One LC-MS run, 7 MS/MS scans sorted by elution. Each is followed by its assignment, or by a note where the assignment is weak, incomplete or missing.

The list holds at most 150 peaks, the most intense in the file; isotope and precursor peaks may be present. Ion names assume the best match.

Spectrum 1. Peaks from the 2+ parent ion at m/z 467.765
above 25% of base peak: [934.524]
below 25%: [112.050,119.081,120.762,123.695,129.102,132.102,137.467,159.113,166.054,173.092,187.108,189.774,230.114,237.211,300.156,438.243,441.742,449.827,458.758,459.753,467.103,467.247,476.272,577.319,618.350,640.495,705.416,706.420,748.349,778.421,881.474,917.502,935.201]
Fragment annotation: nothing assigned
Interpretation: none found

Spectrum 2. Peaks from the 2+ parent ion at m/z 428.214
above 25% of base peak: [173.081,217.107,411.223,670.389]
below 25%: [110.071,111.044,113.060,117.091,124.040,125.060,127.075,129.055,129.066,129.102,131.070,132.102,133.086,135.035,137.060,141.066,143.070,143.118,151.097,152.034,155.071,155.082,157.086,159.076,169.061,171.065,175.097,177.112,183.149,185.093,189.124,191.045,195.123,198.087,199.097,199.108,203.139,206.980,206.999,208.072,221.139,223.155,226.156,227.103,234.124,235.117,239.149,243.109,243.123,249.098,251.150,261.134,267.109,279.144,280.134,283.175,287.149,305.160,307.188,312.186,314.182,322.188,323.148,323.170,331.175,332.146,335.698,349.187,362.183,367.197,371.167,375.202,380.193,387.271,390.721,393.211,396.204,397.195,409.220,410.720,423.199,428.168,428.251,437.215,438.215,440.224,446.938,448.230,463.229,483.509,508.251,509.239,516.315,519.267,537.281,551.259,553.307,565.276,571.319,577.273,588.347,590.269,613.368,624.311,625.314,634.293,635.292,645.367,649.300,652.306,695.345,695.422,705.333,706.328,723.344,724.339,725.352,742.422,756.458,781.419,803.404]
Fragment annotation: nothing assigned
Interpretation: no confident match
Seems to contain ions of: GELHAGSAL/2 at m/z 427.72, with 132.102 [y1], 203.139 [y2], 437.215 [b4], 508.251 [b5], 565.276 [b6], 652.306 [b7], 723.344 [b8]

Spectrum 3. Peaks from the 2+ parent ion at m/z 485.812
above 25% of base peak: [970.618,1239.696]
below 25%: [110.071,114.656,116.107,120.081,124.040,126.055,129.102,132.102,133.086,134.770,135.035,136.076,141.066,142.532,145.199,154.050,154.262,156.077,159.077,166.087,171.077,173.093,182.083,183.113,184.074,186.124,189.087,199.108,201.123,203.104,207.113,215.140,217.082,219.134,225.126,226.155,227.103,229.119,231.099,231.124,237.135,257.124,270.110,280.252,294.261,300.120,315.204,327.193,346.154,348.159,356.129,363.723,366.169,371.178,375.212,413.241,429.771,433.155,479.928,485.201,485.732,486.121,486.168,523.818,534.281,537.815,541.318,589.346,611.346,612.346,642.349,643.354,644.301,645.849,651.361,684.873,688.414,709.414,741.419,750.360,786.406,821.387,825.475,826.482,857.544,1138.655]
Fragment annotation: nothing assigned
Interpretation: unidentified

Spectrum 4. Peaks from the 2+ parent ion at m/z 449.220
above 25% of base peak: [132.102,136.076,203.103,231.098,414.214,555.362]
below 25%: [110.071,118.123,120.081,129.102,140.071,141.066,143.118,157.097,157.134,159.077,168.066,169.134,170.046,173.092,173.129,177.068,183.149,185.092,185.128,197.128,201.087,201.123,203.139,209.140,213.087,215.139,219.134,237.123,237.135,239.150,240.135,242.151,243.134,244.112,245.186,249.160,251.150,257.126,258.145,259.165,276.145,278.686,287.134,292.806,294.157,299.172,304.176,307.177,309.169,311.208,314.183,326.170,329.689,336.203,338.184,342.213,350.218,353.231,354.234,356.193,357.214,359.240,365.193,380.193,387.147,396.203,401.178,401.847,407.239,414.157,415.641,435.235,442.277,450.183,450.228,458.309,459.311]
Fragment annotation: nothing assigned
Interpretation: not identified

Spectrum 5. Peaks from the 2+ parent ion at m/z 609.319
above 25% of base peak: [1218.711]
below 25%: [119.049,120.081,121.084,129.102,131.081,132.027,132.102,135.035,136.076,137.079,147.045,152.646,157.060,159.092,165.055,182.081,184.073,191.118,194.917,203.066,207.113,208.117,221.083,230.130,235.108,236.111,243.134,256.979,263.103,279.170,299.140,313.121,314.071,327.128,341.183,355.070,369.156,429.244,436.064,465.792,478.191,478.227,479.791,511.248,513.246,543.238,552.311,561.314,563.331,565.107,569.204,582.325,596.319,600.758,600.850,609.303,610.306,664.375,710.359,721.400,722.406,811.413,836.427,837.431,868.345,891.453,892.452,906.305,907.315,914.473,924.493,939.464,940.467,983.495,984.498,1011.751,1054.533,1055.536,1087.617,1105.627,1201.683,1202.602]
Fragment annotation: nothing assigned
Interpretation: none found

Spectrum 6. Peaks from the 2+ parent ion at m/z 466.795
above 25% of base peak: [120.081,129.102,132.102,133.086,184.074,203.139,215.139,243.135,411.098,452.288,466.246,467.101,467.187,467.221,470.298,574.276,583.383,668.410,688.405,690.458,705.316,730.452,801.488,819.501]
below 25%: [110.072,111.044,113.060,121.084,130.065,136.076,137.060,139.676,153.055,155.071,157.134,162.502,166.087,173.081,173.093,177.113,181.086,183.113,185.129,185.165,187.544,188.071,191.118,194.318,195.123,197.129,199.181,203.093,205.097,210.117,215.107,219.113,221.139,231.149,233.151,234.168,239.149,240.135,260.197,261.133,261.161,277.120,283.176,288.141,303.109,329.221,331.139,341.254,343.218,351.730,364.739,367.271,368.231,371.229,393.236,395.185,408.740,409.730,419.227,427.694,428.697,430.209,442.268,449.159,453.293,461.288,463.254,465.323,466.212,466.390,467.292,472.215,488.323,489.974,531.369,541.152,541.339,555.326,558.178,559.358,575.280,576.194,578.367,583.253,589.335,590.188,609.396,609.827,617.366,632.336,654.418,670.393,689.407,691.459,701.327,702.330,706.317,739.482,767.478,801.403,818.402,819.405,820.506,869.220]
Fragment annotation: 132.102 [y1 +L], 203.139 [y2 +A], 690.458 [y6], 819.501 [y7 +E], 243.135 [b2 +LE], 371.229 [b3 +K], 470.298 [b4 +V], 583.383 [b5 +I], 730.452 [b6 +F], 801.488 [b7 +A], 185.129 [y2-H2O], 452.288 [b4-H2O], 215.139 [a2], 341.254 [int. KVI], 488.323 [int. KVIF], 120.081 [F immonium], 121.084 [F immonium iso1], 453.293 [b4-H2O iso1], 691.459 [y6 iso1], 820.506 [y7 iso1]
Interpretation: LEKVIFAL - 98%

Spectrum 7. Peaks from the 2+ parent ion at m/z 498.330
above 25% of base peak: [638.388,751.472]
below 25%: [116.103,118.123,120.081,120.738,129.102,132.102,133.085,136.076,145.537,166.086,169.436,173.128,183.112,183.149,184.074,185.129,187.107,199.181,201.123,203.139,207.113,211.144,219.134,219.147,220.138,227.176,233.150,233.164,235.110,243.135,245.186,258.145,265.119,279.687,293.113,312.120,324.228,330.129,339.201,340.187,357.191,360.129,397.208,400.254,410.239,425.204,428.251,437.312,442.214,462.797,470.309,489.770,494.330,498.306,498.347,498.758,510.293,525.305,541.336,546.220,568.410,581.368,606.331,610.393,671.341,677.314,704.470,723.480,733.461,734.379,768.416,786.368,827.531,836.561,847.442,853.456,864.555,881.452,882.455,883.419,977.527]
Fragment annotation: 132.102 [y1 +L], 245.186 [y2 +I], 568.410 [y5 +PLI], 258.145 [b2 +KE], 428.251 [b4 +GI], 525.305 [b5 +P], 638.388 [b6 +L], 751.472 [b7 +I], 864.555 [b8 +I], 227.176 [y2-H2O], 410.239 [b4-H2O], 733.461 [b7-H2O], 400.254 [a4], 610.393 [a6], 723.480 [a7], 836.561 [a8], 183.149 [int. IP-CO], 211.144 [int. IP], 324.228 [int. IPL], 397.208 [int. EGIP], 437.312 [int. IPLI]
Interpretation: KEGIPLIIL - 95%

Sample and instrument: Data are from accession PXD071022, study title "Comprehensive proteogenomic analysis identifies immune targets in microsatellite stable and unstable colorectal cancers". Organism: Homo sapiens. The sample: material: primary tumor tissue (large intestine); clinical group: colorectal adenocarcinoma; extract: HLA class I peptides (W6/32 immunoprecipitation). No digest: the peptides were measured without adding a protease. Measured on Orbitrap Ascend.